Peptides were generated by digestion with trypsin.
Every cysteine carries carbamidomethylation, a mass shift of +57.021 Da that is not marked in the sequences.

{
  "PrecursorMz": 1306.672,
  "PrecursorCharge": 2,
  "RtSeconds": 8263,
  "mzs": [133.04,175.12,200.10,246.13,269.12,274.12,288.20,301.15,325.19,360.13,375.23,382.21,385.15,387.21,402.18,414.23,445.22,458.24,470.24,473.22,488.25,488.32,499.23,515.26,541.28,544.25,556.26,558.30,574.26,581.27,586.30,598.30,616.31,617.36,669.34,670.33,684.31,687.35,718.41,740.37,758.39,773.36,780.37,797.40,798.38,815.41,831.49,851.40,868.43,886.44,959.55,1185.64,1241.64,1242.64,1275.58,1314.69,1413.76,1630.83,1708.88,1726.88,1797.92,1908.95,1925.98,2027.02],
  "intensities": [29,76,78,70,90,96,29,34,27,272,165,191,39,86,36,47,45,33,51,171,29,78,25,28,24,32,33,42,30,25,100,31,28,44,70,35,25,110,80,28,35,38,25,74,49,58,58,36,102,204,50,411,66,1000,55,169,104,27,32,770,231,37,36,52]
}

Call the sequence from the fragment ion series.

The precursor's neutral mass is 2611.329 Da, given m/z 1306.672 and charge 2+.

Series: y; read from: C-terminus; start: water plus a proton (19.018):
y1 175.12: +156.10 = R
y2 288.20: +113.08 = L/I
y3 375.23: +87.03 = S
y4 488.32: +113.09 = L/I
y5 617.36: +129.04 = E
y6 718.41: +101.05 = T
y7 831.49: +113.08 = L/I
y8 959.55: +128.06 = Q
y10 1185.64: +226.09 = possibly E + P
y11 1314.69: +129.05 = E
y12 1413.76: +99.07 = V
y(n) 1726.88: +313.12 = an unread stretch
y(n) 1797.92: +71.04 = A
y(n) 1925.98: +128.06 = Q
y(n) 2027.02: +101.04 = T
Step from the last y ion to MH+: 585.32 = an unread stretch

b ions read from the N-terminal end; the starting point is a proton (1.007):
b2 200.10: +199.09 = possibly A + Q
b3 360.13: +160.03 = C(+57.02)
b4 473.22: +113.09 = L/I
b5 586.30: +113.08 = L/I
b6 687.35: +101.05 = T
b7 815.41: +128.06 = Q
b8 886.44: +71.03 = A

Reading, N- to C-terminus: <199.09>CLLTQA<313.12>VE<226.09>QLTELSLR (unresolved stretches are given as masses). Mass does not tell L from I, so L stands for either.

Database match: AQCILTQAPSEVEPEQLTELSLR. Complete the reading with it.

AQ accounts for the 199.09 gap (calc. 199.096).
PSE accounts for the 313.12 gap (calc. 313.127).
PE accounts for the 226.09 gap (calc. 226.095).
The peptide's calculated mass is 2611.316 Da.

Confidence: fairly high, 90%
Peak labels: 1726.88 y15 | 1185.64 y10 | 360.13 b3 | 1797.92 y16 | 886.44 b8 | 473.22 b4 | 1314.69 y11 | 375.23 y3 | 687.35 b6 | 1413.76 y12 | 868.43 b8-18 | 586.30 b5 | 274.12 internal CI | 387.21 internal CIL | 718.41 y6 | 200.10 b2 | 488.32 y4 | 175.12 y1 | 797.40 b7-18 | 246.13 internal CI-28 | 669.34 b6-18 | 815.41 b7 | 831.49 y7 | 2027.02 y18 | 959.55 y8 | 798.38 b7-17 | 414.23 internal LTQA | 445.22 a4 | 617.36 y5 | 558.30 a5 | 1908.95 y17-17 | 402.18 internal QCI | 1925.98 y17 | 301.15 internal TQA | 1708.88 y15-18 | 288.20 y2 | 488.25 internal CILT | 133.04 imm. C(cam) | 515.26 internal QCIL